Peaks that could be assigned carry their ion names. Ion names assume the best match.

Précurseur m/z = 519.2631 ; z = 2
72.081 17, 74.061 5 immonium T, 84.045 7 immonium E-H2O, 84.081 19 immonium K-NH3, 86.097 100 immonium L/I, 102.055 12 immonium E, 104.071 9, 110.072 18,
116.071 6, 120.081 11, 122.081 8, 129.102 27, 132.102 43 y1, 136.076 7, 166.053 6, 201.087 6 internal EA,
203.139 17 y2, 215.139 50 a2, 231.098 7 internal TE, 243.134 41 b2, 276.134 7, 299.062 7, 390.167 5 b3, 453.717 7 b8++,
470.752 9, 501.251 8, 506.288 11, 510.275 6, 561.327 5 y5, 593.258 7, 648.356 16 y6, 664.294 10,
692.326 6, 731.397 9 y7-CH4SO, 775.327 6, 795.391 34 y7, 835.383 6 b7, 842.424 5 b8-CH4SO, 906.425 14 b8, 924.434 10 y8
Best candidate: LEM[+15.9949]SKTEAL (high)
PTMs: oxidation on M3; Mass error: +0.6 ppm; Bonds covered: 6 of 8; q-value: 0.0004; Measured neutral mass: 1036.512 Da; Residues the ladder does not order: K5-E7

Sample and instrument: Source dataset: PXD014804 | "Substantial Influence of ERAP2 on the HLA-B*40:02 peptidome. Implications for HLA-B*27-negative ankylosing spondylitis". Organism of origin: Homo sapiens. The sample: strain: HMy2.C1R transfected with HLA-B*40:02; material: B lymphoblastoid cells; extract: HLA class I-bound peptides (W6/32 immunoaffinity, acid elution). No protease was used to prepare these peptides. The spectra come from Q Exactive, and fragmentation was by HCD.